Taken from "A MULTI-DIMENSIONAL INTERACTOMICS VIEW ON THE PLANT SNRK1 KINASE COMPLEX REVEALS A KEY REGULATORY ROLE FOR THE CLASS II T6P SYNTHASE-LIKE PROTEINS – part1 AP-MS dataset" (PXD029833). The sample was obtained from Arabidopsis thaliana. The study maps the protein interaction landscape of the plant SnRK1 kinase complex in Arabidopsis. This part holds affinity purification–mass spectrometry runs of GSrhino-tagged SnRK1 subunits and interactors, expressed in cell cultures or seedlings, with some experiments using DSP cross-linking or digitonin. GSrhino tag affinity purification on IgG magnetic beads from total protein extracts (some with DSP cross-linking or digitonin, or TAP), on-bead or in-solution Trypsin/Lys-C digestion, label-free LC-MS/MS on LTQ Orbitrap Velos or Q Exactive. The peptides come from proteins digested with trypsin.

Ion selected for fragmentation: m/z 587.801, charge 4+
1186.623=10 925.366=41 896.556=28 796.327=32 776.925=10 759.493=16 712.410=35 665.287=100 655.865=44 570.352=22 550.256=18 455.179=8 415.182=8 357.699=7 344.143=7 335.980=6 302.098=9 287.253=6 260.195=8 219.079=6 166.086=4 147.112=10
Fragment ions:
665.29: b5
655.87: y12++
925.37: b7
712.41: y13++
796.33: b6
896.56: y8
550.26: b4
759.49: y7
147.11: y1
776.93: y14++
302.10: internal-DDA
260.20: y2
415.18: internal-LDDA
344.14: internal-LDD
Best candidate: RYTEDMELDDAIHTAILTLK [probable]
Modifications: none
Explained intensity: 84%
Bond coverage: 9 of 19
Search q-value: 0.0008
Precursor neutral mass: 2347.175 Da
Residues the ladder does not order: R1-E4, D9-I12, T14-T18